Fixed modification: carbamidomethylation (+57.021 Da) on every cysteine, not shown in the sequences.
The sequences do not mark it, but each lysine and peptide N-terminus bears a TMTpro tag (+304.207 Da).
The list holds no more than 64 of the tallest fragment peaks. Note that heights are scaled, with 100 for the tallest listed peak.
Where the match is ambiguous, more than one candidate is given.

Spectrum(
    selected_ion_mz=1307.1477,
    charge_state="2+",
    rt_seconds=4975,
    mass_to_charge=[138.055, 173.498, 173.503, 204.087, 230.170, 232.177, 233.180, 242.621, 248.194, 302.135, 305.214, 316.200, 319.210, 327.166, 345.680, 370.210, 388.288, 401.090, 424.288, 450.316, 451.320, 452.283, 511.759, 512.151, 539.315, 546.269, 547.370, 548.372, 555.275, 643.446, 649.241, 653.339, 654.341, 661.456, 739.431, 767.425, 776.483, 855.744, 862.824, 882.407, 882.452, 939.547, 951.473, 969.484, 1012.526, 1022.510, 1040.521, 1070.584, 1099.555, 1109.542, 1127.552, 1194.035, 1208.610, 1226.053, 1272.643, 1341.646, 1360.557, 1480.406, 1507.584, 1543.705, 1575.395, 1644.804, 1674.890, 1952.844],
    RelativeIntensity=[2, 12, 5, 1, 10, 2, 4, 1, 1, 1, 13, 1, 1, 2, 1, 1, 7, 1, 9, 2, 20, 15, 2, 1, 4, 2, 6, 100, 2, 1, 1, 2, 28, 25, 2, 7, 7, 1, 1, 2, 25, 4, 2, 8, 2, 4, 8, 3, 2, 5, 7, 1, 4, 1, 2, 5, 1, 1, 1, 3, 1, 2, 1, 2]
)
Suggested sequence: FSDLDSASVDSDMYDLPK
Probability correct: 99%
PTMs: only the fixed ones | Formula: C102[13C]14H179N21[15N]4O40S | Theoretical neutral mass: 2612.2813 Da | Matched intensity: 79% | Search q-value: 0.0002 | Protein's organism: Rattus norvegicus | Residues whose order the peaks leave open: V9-D10, S11-D12
Peak assignments:
- int(SVD), 302.135
- intact tag, 305.214
- a1, 424.288
- y1, 451.320
- b1, 452.283
- b2, 539.315
- y2, 548.372
- y3-H2O, 643.446
- b3, 654.341
- y3, 661.456
- a4, 739.431
- b4, 767.425
- y4, 776.483
- b5, 882.452
- y5, 939.547
- b6-H2O, 951.473
- b6, 969.484
- a7, 1012.526
- b7-H2O, 1022.510
- b7, 1040.521
- y6, 1070.584
- a8, 1099.555
- b8-H2O, 1109.542
- b8, 1127.552
- b9-H2O, 1208.610
- y8, 1272.643
- b10, 1341.646
- b12, 1543.705
- y12, 1644.804
- b15, 1952.844

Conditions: The sample derives from Rattus norvegicus. Sample details: material: whole brain. Digestion protease: trypsin. Spectra from Orbitrap Fusion, fragmentation method HCD.